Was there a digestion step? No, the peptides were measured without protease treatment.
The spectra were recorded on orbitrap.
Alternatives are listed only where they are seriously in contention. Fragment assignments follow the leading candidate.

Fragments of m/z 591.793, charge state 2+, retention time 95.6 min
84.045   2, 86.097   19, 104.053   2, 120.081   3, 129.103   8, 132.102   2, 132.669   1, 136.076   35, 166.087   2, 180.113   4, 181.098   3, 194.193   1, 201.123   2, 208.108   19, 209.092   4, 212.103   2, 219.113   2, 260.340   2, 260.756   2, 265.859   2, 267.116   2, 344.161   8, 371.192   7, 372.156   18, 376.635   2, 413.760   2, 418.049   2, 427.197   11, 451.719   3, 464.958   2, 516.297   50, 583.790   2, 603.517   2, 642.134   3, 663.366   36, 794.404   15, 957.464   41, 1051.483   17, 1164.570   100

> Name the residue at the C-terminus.
Leucine or isoleucine (L/I).

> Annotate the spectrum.
84.045 [Q-NH3 immonium] | 86.097 [L/I immonium] | 104.053 [M immonium] | 120.081 [F immonium] | 132.102 [y1+] | 136.076 [Y immonium] | 208.108 [b2-H2O+] | 209.092 [b2-NH3+] | 372.156 [b3-NH3+] | 451.719 [b7-H2O++] | 516.297 [y4+] | 663.366 [y5+] | 794.404 [y6+] | 957.464 [y7+] | 1051.483 [b8+]

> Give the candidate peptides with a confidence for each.
QPYMFPRML 0.99

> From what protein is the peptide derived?
Retinoic acid receptor gamma (RARG, P13631), residues 372 to 380.